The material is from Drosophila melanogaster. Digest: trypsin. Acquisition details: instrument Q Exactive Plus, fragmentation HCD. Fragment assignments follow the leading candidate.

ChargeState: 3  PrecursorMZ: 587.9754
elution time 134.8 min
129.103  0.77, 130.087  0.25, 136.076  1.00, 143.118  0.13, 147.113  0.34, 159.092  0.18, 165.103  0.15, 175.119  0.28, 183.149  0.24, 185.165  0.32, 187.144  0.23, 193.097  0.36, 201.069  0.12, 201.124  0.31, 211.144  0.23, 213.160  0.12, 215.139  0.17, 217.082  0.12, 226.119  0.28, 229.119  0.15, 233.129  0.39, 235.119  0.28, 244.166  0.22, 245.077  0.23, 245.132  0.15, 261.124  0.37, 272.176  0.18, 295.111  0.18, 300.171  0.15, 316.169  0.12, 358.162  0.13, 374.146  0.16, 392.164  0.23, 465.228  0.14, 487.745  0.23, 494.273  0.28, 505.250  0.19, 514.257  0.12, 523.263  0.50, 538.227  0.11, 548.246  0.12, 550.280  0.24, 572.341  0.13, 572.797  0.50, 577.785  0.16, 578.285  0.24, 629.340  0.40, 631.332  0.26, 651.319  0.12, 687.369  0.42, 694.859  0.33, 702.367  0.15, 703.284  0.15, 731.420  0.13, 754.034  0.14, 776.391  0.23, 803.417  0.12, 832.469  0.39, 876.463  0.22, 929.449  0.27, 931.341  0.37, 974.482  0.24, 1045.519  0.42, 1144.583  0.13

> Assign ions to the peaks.
175.119,y1 +R
494.273,y4 +GVY
631.332,y5 +H
316.169,y5^2+
702.367,y6 +A
803.417,y7 +T
974.482,y9 +GN
487.745,y9^2+
1045.519,y10 +A
523.263,y10^2+
1144.583,y11 +V
572.797,y11^2+
629.340,y12^2+ +L
694.859,y13^2+ +M
776.391,y14^2+ +Y
550.280,y15^3+ +P
211.144,b2 +LP
505.250,b4 +YM
514.257,y10-H2O^2+
183.149,a2
392.164,int PYM
136.076,imm Y

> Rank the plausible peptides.
LPYMLVAGNTAHGVYR
How sure: near certain